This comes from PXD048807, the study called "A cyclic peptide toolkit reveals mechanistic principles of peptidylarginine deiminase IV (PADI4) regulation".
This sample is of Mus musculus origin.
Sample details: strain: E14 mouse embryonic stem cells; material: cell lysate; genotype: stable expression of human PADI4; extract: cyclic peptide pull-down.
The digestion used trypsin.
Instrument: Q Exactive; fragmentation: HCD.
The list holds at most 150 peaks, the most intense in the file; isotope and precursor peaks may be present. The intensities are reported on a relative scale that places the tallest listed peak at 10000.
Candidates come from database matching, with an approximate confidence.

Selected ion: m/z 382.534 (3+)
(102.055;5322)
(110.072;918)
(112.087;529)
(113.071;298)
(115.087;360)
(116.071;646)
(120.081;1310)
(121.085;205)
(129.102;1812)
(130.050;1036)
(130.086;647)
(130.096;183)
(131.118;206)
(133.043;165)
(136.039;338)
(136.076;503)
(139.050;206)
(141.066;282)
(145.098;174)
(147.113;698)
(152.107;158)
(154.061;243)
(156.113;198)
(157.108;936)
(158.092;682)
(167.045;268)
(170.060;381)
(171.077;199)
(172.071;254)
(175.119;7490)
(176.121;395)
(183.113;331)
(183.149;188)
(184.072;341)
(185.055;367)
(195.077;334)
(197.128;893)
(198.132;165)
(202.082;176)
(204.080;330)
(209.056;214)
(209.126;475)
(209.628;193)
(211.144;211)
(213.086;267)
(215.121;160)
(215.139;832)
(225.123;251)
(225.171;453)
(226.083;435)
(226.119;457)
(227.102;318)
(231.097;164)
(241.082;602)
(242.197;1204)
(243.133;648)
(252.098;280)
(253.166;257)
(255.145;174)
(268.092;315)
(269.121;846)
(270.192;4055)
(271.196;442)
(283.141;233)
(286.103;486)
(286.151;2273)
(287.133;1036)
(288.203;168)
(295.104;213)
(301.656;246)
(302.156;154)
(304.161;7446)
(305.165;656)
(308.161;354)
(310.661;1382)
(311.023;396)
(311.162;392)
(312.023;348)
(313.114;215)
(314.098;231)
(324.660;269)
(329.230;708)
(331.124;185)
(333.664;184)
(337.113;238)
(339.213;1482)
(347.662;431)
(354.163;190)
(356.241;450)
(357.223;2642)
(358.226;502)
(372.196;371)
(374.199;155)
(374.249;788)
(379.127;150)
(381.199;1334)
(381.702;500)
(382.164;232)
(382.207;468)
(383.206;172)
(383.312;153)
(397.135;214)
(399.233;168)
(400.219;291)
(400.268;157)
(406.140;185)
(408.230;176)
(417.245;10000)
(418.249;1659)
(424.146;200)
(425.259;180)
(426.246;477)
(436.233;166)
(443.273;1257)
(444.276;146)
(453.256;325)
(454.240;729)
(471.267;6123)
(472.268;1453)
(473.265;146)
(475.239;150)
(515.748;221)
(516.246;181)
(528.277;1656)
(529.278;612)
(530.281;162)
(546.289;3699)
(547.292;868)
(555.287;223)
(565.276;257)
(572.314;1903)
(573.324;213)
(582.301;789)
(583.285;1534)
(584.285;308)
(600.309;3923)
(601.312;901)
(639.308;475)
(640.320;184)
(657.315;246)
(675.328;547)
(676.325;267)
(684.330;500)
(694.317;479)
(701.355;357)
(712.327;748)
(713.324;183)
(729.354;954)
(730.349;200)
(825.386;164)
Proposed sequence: RLSNEELER
Probability correct: 0.99
Next best: nothing close
Mods: none
Monoisotopic mass: 1144.5836 Da
Backbone bonds with an ion: 7 of 8
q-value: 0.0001
Source protein: Isoleucine--tRNA ligase, cytoplasmic (Iars1, Q8BU30)
Location: 918-926
Organism: Mus musculus
Residues whose order the peaks leave open: R1-L2
Peak identities:
102.055	imm E
112.087	imm R-NH3
157.108	y1-H2O
158.092	y1-NH3
175.119	y1
176.121	y1 M+1
184.072	SN-H2O internal
202.082	SN internal
209.126	y3²⁺
209.628	y3²⁺ M+1
215.139	EL-CO internal
225.123	EL-H2O internal
242.197	a2
243.133	EL internal
253.166	b2-NH3
270.192	b2
271.196	b2 M+1
286.151	y2-H2O
287.133	y2-NH3
304.161	y2
305.165	y2 M+1
313.114	SNE-H2O internal
329.230	a3
331.124	SNE internal
339.213	b3-H2O
357.223	b3
358.226	b3 M+1
399.233	y3-H2O
400.219	y3-NH3
417.245	y3
418.249	y3 M+1
443.273	a4
444.276	a4 M+1
453.256	b4-H2O
454.240	b4-NH3
471.267	b4
472.268	b4 M+1
528.277	y4-H2O
529.278	y4-H2O M+1
530.281	y4-H2O M+2
546.289	y4
547.292	y4 M+1
572.314	a5
582.301	b5-H2O
583.285	b5-NH3
584.285	b5-NH3 M+1
600.309	b5
601.312	b5 M+1
657.315	y5-H2O
675.328	y5
676.325	y5 M+1
701.355	a6
712.327	b6-NH3
713.324	b6-NH3 M+1
729.354	b6